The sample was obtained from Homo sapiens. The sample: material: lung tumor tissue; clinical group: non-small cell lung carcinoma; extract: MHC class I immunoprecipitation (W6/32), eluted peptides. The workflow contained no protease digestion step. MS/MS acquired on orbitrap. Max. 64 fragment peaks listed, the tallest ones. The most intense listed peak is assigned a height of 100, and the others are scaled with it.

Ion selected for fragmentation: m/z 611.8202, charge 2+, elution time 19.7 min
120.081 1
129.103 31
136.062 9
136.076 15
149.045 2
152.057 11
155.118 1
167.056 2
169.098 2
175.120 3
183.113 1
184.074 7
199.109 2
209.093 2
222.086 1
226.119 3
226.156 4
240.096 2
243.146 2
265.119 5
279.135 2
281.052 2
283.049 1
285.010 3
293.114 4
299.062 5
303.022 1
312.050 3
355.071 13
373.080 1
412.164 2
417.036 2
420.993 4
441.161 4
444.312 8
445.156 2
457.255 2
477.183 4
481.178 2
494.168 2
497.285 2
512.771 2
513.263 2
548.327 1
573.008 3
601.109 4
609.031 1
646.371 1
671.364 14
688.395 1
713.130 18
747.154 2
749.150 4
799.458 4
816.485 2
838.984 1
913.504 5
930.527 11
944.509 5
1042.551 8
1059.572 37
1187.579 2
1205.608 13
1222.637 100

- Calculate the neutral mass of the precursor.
  With 1.00728 as the proton mass, (m/z − 1.00728) × 2 = 1221.626 Da.

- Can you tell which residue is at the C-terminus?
  It is tyrosine (Y).

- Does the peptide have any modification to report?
  No, none to report.

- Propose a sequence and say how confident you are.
    YENKPRRPY [0.99]

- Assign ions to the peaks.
  1222.637: precursor; 1059.572: y8; 136.076: imm Y; 671.364: y5-NH3; 930.527: y7; 1042.551: y8-NH3; 913.504: y7-NH3; 265.119: a2; 944.509: b7; 799.458: y6-NH3; 293.114: b2; 279.135: y2; 816.485: y6; 457.255: y7-NH3(2+); 512.771: b8-NH3(2+); 688.395: y5